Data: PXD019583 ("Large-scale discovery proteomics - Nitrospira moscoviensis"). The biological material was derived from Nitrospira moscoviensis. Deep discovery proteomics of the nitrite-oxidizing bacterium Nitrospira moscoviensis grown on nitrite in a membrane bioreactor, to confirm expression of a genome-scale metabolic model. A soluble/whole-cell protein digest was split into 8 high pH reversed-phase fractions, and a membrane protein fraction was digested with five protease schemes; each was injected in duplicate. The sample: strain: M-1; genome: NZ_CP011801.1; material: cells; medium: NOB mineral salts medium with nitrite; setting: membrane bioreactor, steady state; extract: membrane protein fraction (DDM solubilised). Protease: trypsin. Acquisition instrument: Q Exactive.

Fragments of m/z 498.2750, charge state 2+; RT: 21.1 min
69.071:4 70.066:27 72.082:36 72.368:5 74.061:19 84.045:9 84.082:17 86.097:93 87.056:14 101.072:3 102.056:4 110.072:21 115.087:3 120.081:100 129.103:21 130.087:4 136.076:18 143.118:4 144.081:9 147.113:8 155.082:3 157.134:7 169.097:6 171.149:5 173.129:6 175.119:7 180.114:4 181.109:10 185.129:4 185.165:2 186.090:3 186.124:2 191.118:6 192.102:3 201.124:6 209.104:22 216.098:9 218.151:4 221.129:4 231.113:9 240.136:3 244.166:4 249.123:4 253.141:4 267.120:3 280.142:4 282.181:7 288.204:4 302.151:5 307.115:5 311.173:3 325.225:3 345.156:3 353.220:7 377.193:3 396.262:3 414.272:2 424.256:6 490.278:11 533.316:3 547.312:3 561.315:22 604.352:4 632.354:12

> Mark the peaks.
immonium F = 120.081 | immonium L/I = 86.097 | y1-H2O = 129.103 | immonium T = 74.061 | immonium K-NH3 = 84.082 | y1 = 147.113 | b2 = 201.124 | a2 = 173.129 | y1-NH3 = 130.087 | y2 = 218.151 | y5 = 547.312

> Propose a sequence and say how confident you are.
LSFTTDIAK
Match probability: 95%

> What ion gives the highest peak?
Identity of m/z 120.081: immonium F - the immonium ion of phenylalanine.

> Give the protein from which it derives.
UDP-glucose 6-dehydrogenase (udg, A0A0K2GIT0), residues 64 to 72.

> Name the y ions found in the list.
y1, y2 and y5.

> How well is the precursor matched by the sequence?
The calculated m/z equals 498.2740; accordingly, the error equals +1.9 ppm.